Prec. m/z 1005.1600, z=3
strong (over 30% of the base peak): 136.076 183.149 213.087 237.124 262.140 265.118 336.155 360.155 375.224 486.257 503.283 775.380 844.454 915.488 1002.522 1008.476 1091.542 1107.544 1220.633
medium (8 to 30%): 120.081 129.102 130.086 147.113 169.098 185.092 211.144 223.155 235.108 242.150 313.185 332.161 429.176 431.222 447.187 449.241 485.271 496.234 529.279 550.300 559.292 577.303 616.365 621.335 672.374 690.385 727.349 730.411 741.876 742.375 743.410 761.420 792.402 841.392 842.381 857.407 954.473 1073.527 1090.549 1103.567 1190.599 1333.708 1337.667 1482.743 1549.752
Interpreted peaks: int N[Deamidated]P (213.087), a2 (237.124), immonium Y (136.076), y2 (262.140), b3 (336.155), b2 (265.118), y4 (503.283), y3 (375.224), y9 (1002.522), int PL-CO (183.149), int PDF (360.155), y4-NH3 (486.257), y7 (844.454), y14 2+ (775.380), y8 (915.488), b10 (1091.542), int PL (211.144), b10-H2O (1073.527), y1 (147.113), y11 (1190.599), y10 (1103.567), y4-H2O (485.271), int N[Deamidated]P-CO (185.092), y14 (1549.752), b7-H2O (743.410), immonium F (120.081), y1-H2O (129.102), y5 (616.365), b6 (690.385), y1-NH3 (130.086), int LQ (242.150), y6 (730.411), b6-H2O (672.374), b5 (577.303), int YA (235.108), b5-H2O (559.292), b4 (449.241), int PDFS (447.187), y12 (1337.667), int ALQ (313.185), b7 (761.420)
Potential peptides:
1. TYALQLANTN[Deamidated]PLYPDFSTSANNIQIDK - low, 55%
2. TYALQLAN[Deamidated]TNPLYPDFSTSANNIQIDK - low, 40%
Source protein: N-acetylgalactosamine kinase (GALK2, Q01415)
Residues: 76-102
Observed mass: 3012.458 Da

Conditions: Source species: Homo sapiens. Proteins were proteolysed with trypsin. MS2 fragmentation method: HCD.